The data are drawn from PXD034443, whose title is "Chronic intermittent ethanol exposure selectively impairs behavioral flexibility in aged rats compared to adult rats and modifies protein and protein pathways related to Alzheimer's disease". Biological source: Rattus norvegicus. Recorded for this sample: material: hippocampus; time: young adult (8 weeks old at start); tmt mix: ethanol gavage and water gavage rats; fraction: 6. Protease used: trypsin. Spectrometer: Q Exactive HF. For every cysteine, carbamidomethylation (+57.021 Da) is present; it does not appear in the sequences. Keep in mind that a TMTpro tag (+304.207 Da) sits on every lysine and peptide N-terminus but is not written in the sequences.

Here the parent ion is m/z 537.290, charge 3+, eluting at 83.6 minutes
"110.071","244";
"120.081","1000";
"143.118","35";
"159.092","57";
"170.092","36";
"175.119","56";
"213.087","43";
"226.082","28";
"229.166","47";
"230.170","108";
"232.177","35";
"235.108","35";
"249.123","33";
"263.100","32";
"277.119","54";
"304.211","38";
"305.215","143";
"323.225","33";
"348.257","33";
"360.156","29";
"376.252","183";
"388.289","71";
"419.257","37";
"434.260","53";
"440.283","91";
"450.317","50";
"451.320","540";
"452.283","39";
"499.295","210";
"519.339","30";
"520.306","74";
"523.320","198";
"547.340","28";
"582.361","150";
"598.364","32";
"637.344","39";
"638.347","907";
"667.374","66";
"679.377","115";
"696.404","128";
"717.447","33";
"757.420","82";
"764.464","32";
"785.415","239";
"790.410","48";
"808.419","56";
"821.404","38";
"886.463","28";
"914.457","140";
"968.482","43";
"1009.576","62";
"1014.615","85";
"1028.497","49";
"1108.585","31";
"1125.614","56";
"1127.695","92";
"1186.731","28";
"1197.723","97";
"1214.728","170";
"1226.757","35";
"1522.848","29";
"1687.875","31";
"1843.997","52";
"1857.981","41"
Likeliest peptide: AFDFENMK
Confidence: 99%
Elemental formula: C61[13C]14H114N12[15N]4O20S | Monoisotopic mass: 1608.8467 Da | Intensity explained: 60% | Bond coverage: 7 of 7 | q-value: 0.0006 | Protein match: Rab GDP dissociation inhibitor alpha (Gdi1, P50398) | Location: 428-435 | Measured neutral mass: 1608.848 Da
Identified fragments:
* 120.081 = imm F
* 249.123 = int FE-CO
* 277.119 = int FE
* 305.215 = tag ion
* 348.257 = a(1)
* 376.252 = b(1)
* 451.320 = y(1)
* 523.320 = b(2)
* 582.361 = y(2)
* 638.347 = b(3)
* 679.377 = y(3)-NH3
* 696.404 = y(3)
* 757.420 = a(4)
* 785.415 = b(4)
* 808.419 = y(4)-NH3
* 886.463 = a(5)
* 914.457 = b(5)
* 1028.497 = b(6)